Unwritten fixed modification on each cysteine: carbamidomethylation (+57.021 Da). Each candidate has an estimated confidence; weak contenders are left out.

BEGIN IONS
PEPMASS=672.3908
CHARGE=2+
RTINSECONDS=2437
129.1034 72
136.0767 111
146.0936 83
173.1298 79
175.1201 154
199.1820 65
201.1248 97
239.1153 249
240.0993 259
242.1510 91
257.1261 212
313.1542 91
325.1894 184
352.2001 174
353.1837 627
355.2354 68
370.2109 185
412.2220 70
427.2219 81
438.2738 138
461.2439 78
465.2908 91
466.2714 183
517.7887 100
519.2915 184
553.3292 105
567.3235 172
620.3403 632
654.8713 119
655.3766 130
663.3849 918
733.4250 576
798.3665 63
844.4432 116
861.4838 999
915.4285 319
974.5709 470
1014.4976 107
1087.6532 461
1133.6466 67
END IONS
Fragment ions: 175.12 y1; 519.29 y5; 620.34 y6; 733.43 y7; 861.48 y8; 974.57 y9; 1087.65 y10; 257.13 b2; 370.21 b3; 239.12 b2-H2O; 240.10 b2-NH3; 352.20 b3-H2O; 353.18 b3-NH3; 466.27 b4-NH3; 663.38 prec-H2O^2+; 242.15 int QL; 355.24 int QLI
Interpretation: QQLIQITSASVR
Confidence in the match: firm
Molecular formula: C57H102N18O19
Precursor mass error: +7.6 ppm
Cleavages seen: 7 of 11
From protein: DNA damage-binding protein 1 (DDB1, Q16531)
Position in protein: 466-477
Protein's organism: Homo sapiens
Precursor neutral mass: 1342.767 Da
Order taken from the database: S8-V11

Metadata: Organism of origin: Homo sapiens. Peptide fragmentation: HCD.